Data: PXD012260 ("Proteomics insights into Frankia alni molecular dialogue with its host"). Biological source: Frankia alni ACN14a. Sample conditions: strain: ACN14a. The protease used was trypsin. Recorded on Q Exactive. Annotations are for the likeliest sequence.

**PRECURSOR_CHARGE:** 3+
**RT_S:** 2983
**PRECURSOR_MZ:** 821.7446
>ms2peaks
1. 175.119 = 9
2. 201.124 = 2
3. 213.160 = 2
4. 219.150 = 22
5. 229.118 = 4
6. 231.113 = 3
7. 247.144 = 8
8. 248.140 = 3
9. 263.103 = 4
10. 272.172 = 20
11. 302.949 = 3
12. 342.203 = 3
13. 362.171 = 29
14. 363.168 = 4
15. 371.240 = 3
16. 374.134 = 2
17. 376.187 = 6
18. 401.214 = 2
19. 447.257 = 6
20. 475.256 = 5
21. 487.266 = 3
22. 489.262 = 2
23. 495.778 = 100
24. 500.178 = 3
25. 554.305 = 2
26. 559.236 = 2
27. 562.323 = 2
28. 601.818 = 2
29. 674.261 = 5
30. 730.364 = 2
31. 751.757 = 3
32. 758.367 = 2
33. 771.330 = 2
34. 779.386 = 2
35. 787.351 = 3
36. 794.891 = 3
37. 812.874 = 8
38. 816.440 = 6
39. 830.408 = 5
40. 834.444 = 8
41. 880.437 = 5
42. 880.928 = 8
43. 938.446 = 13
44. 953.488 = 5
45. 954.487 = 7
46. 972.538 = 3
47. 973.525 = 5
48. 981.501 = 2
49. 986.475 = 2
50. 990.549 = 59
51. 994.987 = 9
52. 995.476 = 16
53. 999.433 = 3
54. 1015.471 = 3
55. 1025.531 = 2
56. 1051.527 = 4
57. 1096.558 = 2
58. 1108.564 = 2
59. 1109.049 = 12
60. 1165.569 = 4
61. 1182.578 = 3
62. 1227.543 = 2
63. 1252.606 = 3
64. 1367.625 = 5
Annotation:
y1	175.119
y3	401.214
y9	990.549
y9++	495.778
y11++	601.818
y13++	730.364
y14++	794.891
y15++	830.408
y16++	880.928
y17++	938.446
y18++	994.987
y19++	1051.527
y20++	1109.049
y21++	1182.578
b2	247.144
b3	362.171
b4	475.256
y9-H2O	972.538
y9-NH3	973.525
y9-NH3++	487.266
b9-H2O	986.475
a2	219.150
a4	447.257
int DL-CO	201.124
int DL	229.118
int FD	263.103
int DLL	342.203
int FDL	376.187
Leading candidate: VFDLLDTAEQEPDPPAPARPER (prob. 99%)
PTMs: none
Formula: C108H167N29O37
Precursor error: +1.7 ppm
Explained intensity: 68%
Bonds covered: 13 of 21
From protein: Fatty acid ABC transporter ATP-binding/permease protein (FRAAL0789, Q0RSK4)
Position in protein: 370-391
Neutral mass: 2462.212 Da
Residues whose order the peaks leave open: Q10-E11, P12-D13, P14-R19, P20-E21